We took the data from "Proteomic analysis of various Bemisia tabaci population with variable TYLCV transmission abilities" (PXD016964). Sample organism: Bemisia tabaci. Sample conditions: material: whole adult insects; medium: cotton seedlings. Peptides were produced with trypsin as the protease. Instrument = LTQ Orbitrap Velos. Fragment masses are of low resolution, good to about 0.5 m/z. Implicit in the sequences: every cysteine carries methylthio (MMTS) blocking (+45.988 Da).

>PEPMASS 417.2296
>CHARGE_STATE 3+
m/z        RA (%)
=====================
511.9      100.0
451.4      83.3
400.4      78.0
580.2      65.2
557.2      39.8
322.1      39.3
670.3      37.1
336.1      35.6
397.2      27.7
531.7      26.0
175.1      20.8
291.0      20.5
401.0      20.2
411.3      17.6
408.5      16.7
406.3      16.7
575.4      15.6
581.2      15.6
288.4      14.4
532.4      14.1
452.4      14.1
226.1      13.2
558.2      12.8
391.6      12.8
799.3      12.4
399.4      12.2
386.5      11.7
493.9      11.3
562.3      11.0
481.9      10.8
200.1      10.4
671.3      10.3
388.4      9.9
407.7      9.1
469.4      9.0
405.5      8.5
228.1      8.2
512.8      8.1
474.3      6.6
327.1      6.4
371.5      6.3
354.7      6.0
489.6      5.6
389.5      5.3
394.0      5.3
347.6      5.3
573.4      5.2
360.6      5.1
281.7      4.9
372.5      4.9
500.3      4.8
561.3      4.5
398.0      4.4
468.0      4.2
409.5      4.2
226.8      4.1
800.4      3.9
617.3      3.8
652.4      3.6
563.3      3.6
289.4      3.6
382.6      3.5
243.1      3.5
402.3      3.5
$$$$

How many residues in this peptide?
10 residues long.

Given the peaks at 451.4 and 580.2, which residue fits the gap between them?
A residue mass of 129.0, that of glutamate (E), matches the observed gap of 128.8.

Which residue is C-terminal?
R, that is, arginine.

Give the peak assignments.
175.1 y1, 226.1 y3 2+, 336.1 b6 2+, 400.4 b7 2+, 411.3 parent-H2O 3+, 451.4 y3, 452.4 y3 iso1, 481.9 b8 2+, 500.3 b4, 557.2 b5, 558.2 b5 iso1, 561.3 y9 2+, 562.3 y4-H2O, 580.2 y4, 581.2 y4 iso1, 670.3 b6, 671.3 b6 iso1, 799.3 b7, 800.4 b7 iso1

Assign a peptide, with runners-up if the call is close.
KLEEGLEYIR 0.99

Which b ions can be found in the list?
b4, b5, b6, b7 and b8.

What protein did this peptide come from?
Gamma-soluble NSF attachment protein (BEMITA_LOCUS2232, A0A9P0A2F6), residues 6 to 15.

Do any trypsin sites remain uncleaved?
Total missed: 1 (after K1).

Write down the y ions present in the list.
y1, y3, y4 and y9.